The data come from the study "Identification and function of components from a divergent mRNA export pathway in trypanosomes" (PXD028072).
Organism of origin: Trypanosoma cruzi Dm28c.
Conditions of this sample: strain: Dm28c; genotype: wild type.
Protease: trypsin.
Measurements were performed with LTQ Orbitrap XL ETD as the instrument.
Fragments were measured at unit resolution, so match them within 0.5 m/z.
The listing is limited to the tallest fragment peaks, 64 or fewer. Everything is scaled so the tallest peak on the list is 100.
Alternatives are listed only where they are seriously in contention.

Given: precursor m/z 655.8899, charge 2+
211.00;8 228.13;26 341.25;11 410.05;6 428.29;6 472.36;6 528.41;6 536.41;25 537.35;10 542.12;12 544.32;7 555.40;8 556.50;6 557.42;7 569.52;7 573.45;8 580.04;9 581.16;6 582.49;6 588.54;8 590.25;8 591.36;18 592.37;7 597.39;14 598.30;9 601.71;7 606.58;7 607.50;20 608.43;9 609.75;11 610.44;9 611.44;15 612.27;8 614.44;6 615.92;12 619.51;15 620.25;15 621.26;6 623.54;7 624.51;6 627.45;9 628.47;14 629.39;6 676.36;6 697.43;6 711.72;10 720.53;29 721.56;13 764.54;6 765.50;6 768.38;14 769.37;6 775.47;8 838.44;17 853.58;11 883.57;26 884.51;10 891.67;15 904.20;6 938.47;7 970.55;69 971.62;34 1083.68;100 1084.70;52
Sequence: VQISYLAYLLK
Estimated probability: 99%
PTMs: none; Explained intensity: 57%; Backbone bonds with an ion: 8 of 10; Organism: Trypanosoma cruzi; Neutral mass: 1309.765 Da
Annotation: 536.41 y4 | 607.50 y5 +A | 720.53 y6 +L | 883.57 y7 +Y | 970.55 y8 +S | 1083.68 y9 +I | 606.58 y10++ +Q | 228.13 b2 +VQ | 341.25 b3 +I | 428.29 b4 +S | 591.36 b5 +Y | 775.47 b7 +LA | 938.47 b8 +Y | 597.39 y10-H2O++ | 537.35 y4 M+1 | 592.37 b5 M+1 | 608.43 y5 M+1 | 721.56 y6 M+1 | 884.51 y7 M+1 | 971.62 y8 M+1 | 1084.70 y9 M+1